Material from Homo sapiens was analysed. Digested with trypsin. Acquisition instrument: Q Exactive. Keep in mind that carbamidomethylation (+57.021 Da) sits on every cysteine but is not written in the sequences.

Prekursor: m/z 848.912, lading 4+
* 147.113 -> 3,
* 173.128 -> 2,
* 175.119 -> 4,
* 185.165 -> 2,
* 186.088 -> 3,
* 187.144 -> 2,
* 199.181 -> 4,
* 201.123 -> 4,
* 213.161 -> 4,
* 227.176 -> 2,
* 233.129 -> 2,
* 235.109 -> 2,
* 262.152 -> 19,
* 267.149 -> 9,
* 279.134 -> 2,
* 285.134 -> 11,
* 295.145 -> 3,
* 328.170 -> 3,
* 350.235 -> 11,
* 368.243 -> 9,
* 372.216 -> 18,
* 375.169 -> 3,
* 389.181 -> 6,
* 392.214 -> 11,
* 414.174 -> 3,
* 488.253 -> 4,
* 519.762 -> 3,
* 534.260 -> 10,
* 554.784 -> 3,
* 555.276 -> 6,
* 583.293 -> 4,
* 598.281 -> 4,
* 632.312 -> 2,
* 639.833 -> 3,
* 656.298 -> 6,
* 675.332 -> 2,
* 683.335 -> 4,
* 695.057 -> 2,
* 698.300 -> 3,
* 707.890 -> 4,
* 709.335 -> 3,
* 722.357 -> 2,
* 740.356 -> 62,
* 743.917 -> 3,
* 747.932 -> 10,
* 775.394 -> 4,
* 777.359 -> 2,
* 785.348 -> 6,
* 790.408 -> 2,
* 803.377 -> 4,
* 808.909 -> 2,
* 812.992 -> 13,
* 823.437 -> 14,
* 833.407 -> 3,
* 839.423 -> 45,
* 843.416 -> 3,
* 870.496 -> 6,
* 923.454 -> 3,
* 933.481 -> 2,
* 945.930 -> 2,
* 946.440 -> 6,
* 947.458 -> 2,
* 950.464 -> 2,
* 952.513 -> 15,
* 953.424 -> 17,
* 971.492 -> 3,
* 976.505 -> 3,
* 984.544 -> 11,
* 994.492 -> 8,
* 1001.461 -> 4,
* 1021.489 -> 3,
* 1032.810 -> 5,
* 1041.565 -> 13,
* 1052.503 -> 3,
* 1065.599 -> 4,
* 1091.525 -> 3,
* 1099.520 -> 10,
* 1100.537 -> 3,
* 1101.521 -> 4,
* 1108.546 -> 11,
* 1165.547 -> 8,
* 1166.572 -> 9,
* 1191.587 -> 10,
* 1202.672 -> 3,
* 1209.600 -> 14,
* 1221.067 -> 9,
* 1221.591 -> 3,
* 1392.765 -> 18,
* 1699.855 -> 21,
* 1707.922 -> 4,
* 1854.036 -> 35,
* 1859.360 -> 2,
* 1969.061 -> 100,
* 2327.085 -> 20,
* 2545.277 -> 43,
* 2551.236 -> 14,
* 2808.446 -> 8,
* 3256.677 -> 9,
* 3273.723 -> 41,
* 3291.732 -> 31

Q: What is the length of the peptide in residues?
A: The peptide has 30 residues.

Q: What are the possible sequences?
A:
- FHEFHSPALEDADFDNKPMVLLVGQYSTGK: almost certain

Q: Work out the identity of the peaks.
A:
- 740.356: y7
- 839.423: y8
- 2327.085: y21
- 1392.765: y13
- 953.424: b8
- 952.513: y9
- 285.134: b2
- 392.214: y4
- 1221.067: b21^2
- 555.276: y5
- 785.348: b6
- 1065.599: y10
- 683.335: y6
- 598.281: b10^2
- 328.170: int. PMV
- 698.300: b5
- 639.833: y12-NH3^2
- 414.174: b3
- 147.113: y1
- 722.357: y7-H2O

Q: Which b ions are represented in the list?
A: b2, b3, b5, b6, b8, b10 and b21.